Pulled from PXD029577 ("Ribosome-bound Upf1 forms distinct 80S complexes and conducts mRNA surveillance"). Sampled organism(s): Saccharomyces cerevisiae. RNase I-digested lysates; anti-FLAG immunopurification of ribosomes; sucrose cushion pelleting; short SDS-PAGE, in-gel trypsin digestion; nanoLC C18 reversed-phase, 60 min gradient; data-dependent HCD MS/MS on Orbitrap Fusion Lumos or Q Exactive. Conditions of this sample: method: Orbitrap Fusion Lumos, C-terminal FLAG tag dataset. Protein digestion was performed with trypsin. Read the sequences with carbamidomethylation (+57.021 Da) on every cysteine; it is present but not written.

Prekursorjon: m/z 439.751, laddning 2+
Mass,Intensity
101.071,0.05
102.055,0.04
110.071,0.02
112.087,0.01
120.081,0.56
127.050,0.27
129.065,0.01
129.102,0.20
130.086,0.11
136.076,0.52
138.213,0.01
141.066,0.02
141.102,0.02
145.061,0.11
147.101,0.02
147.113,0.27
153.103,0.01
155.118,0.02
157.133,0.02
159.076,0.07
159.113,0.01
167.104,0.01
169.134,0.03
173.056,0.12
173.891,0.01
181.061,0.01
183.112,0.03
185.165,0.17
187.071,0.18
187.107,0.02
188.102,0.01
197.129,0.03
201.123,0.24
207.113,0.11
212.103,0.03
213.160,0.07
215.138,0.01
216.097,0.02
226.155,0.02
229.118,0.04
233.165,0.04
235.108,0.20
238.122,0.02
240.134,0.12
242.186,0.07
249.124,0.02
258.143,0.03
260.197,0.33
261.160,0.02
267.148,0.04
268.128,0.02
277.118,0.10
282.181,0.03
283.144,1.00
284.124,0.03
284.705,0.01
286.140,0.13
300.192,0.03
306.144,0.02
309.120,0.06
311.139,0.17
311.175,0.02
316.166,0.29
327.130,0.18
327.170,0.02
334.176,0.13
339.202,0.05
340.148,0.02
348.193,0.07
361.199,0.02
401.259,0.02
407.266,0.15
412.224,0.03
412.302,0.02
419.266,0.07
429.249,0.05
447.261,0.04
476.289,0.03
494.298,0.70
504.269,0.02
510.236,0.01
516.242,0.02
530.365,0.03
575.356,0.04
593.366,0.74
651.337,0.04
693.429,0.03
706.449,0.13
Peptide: GDIVSFLK
ID confidence: very strong
Backbone bonds with an ion: 6 of 7
Protein: Protein NSG1 (NSG1, P38837)
Location: 130-137
Species: Saccharomyces cerevisiae
Neutral mass: 877.487 Da
Interpreted peaks:
593.366: y5
494.298: y4
120.081: Imm-F
260.197: y2
316.166: internal VSF-H2O
147.113: y1
129.102: y1-H2O
407.266: y3
706.449: y6
286.140: b3
334.176: internal VSF
173.056: b2
130.086: y1-NH3
145.061: a2
242.186: y2-H2O
348.193: internal SFL
447.261: internal IVSF
575.356: y5-H2O
300.192: internal IVS
258.143: a3
282.181: internal IVS-H2O
476.289: y4-H2O
268.128: b3-H2O